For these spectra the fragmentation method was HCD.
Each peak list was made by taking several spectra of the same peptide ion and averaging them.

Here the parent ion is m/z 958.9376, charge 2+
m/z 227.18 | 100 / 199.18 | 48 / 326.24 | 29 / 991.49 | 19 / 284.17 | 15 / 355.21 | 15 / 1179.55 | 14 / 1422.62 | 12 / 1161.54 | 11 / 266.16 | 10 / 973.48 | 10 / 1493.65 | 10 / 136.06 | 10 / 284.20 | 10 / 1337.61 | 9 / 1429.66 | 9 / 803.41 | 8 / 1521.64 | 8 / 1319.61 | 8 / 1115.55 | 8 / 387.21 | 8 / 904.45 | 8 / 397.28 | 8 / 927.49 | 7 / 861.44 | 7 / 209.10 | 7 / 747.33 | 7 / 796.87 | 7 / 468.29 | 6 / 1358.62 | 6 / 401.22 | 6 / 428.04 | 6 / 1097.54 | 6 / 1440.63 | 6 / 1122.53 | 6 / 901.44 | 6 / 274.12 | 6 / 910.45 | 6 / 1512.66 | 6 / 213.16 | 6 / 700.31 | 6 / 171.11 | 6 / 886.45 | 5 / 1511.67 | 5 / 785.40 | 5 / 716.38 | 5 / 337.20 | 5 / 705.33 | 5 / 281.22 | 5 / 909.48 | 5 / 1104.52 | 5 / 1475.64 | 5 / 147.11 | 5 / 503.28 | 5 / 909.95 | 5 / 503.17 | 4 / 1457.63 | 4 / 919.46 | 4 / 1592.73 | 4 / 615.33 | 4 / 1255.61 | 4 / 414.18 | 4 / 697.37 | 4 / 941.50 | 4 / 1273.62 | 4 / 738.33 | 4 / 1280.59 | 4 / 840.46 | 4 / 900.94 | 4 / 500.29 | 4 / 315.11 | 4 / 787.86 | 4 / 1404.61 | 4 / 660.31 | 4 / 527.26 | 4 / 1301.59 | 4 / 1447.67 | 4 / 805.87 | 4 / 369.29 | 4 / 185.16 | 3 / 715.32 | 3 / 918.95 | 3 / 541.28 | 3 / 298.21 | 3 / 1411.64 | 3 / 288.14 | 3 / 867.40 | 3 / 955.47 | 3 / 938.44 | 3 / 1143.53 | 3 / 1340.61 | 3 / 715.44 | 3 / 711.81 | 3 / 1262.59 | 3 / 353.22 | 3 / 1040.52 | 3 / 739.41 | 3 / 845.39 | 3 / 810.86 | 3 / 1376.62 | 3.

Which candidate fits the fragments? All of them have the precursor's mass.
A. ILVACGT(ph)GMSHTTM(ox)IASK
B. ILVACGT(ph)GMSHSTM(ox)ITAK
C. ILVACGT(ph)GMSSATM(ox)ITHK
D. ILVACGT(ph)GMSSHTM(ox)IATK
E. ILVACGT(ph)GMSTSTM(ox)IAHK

Option E.

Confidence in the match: almost certain
Peaks accounted for: y1 (147.11), internal-VA (171.11), internal-LV-CO (185.16), a2 (199.18), internal-AH (209.10), internal-LV (213.16), b2 (227.18), y2-H2O (266.16), internal-VAC (274.12), y2 (284.17), internal-LVA (284.20), b3 (326.24), y3-H2O (337.20), y3 (355.21), a4 (369.29), internal-LVAC (387.21), b4 (397.28), y4 (468.29), b5 (500.29), y5 (615.33), y13-H3PO4(2+) (660.31), b8-H3PO4 (697.37), y14-H3PO4(2+) (711.81), y6 (716.38), b7 (738.33), y7-CH4SO (739.41), y15-H3PO4(2+) (747.33), y7-H2O (785.40), y16-H3PO4(2+) (796.87), y7 (803.41), y8-CH4SO (840.46), y8-H2O (886.45), y8 (904.45), precursor-H3PO4(2+) (909.95), precursor-H3PO4(2+) M+1 (910.45), y9-CH4SO (927.49), y9-H2O (973.48), y9 (991.49), y10-H2O (1104.52), y11-CH4SO (1115.55), y10 (1122.53), y11-H2O (1161.54), y11 (1179.55), y12-H3PO4 (1262.59), y13-H3PO4 (1319.61), y14-H3PO4 (1422.62), y15-H3PO4 (1493.65), y16-H3PO4 (1592.73)